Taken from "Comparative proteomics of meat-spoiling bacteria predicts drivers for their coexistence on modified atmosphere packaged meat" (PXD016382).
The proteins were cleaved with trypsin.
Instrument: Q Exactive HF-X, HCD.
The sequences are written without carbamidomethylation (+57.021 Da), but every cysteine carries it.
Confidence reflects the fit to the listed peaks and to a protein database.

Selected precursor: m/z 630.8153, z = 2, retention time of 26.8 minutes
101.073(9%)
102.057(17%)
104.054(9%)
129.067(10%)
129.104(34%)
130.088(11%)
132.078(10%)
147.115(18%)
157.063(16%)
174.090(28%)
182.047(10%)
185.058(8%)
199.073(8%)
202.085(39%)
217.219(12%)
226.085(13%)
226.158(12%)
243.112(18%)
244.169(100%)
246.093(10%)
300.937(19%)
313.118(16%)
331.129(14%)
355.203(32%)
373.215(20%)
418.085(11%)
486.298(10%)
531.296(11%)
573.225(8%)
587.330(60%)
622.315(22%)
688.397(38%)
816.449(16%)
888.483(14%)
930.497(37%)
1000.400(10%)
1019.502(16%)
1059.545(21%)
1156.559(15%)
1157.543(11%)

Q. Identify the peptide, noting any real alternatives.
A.
* NSENQTTIEPK - confident, 99%

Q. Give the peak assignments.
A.
ion	m/z
immonium Q	101.073
immonium E	102.057
y1-H2O+	129.104
y1-NH3+	130.088
y1+	147.115
a2+	174.090
b2-NH3+	185.058
b2+	202.085
y2-H2O+	226.158
NQ internal	243.112
y2+	244.169
b3-H2O+	313.118
b3+	331.129
y3-H2O+	355.203
y3+	373.215
y4+	486.298
y6+	688.397
y7+	816.449
y8+	930.497
y9+	1059.545

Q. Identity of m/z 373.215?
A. Ion: y3+. m/z: 373.215. Corresponds to the last 3 residues (EPK), charge 1+.

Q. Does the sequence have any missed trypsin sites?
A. There are none.

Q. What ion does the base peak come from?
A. The signal at m/z 244.169 is annotated y2+: the last 2 residues (PK), charge 1+.